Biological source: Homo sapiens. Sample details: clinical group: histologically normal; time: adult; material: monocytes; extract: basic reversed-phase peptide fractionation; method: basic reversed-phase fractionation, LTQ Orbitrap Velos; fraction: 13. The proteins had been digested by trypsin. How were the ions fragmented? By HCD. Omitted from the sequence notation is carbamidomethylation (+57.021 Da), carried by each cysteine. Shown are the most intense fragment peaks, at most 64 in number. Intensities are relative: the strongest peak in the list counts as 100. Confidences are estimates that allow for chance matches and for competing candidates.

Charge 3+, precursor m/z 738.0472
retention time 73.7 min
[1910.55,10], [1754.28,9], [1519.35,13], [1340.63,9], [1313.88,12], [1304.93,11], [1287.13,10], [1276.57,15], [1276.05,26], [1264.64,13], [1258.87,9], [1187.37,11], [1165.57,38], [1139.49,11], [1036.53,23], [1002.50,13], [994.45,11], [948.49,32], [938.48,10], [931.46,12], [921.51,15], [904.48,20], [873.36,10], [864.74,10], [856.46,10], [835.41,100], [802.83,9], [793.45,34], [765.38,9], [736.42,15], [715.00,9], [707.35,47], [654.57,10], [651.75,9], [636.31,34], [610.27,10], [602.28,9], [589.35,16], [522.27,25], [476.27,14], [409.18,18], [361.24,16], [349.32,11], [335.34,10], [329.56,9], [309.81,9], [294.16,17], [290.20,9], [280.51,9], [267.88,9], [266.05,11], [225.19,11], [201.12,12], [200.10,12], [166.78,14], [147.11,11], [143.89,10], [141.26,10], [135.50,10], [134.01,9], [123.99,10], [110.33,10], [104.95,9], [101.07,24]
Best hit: [Carbamyl]-LHDINAQLVEDQGFLDTLK, 99%
Mods: carbamylation on the N-terminus
Precursor error: +1.2 ppm
Protein: AP-1 complex subunit beta-1 (AP1B1, Q10567)
Neutral mass: 2211.120 Da
Residues whose order the peaks leave open: L1-H2, T17-L18
Fragment assignments:
- imm Q, 101.07
- y(1), 147.11
- int. AQ, 200.10
- b(2), 294.16
- y(3), 361.24
- b(3), 409.18
- y(4), 476.27
- b(4), 522.27
- y(5), 589.35
- b(5), 636.31
- b(6), 707.35
- y(6), 736.42
- y(7), 793.45
- b(7), 835.41
- y(8)-NH3, 904.48
- y(8), 921.51
- b(8)-NH3, 931.46
- b(8), 948.49
- y(9), 1036.53
- y(10), 1165.57
- y(11), 1264.64